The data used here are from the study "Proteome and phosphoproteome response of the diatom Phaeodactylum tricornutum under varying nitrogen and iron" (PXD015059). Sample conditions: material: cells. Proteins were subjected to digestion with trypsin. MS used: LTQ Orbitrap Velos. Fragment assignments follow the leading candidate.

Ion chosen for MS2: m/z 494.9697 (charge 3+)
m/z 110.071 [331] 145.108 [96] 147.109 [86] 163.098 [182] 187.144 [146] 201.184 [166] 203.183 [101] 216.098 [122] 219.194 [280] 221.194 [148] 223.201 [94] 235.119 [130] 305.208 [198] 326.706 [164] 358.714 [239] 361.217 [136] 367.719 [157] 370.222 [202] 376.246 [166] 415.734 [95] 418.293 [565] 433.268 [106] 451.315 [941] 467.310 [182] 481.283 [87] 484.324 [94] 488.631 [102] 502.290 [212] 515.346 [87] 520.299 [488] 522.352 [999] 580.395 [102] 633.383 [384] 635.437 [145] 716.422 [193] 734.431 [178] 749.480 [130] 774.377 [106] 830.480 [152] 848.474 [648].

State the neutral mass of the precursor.
The m/z less the proton mass (1.00728), all multiplied by 3, is 1481.887 Da.

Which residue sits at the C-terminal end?
Lysine [K].

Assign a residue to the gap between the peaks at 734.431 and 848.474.
The difference is 114.043, which corresponds to asparagine (N), residue mass 114.043.

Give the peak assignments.
451.32 → y1 +K(+304.21)
522.35 → y2 +A
635.44 → y3 +L
749.48 → y4 +N
376.25 → b1 +(+304.21)-A
433.27 → b2 +G
520.30 → b3 +S
633.38 → b4 +L
734.43 → b5 +T
848.47 → b6 +N
502.29 → b3-18
716.42 → b5-18
216.10 → int. TN
305.21 → whole tag

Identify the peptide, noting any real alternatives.
(+304.21)-AGSLTNLAK(+304.21)
P(correct): 90%

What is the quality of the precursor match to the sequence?
Referenced to the computed m/z of 494.9748, the error is -10.4 ppm.

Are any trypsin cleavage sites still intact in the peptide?
No missed cleavages.

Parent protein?
Nucleolar protein 56 (PTTT1_LOCUS44612, A0A8J9X636), residues 1 to 9.